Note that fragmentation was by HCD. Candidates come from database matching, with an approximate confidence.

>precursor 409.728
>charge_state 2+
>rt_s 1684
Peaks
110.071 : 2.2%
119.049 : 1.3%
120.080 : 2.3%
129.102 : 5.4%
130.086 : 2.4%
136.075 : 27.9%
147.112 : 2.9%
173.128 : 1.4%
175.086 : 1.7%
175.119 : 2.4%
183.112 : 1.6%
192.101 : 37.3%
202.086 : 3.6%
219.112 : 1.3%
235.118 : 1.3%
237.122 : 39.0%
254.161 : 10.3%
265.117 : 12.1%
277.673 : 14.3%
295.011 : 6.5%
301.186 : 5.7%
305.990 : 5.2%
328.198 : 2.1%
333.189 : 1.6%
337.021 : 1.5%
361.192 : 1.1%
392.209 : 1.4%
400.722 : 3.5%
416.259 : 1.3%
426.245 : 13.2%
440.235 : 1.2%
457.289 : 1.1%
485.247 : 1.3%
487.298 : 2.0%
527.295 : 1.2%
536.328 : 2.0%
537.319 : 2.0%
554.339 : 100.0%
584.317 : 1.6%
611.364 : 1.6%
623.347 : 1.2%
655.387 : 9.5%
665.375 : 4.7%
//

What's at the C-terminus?
K (lysine).

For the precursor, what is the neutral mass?
817.441 Da [(m/z − 1.00728) × 2].

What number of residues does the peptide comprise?
Residue count: 7.

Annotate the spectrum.
y1-H2O 129.102
y1-NH3 130.086
imm. Y 136.075
y1 147.112
a2 237.122
internal PR 254.161
b2 265.117
y5++ 277.673
y3 301.186
y6++ 328.198
parent-H2O++ 400.722
y4 457.289
y5 554.339
y6 655.387

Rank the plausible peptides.
YTPRPGK
Est. probability: 99%

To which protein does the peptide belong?
E3 ubiquitin-protein ligase UBR5 (UBR5, O95071), residues 2514 to 2520.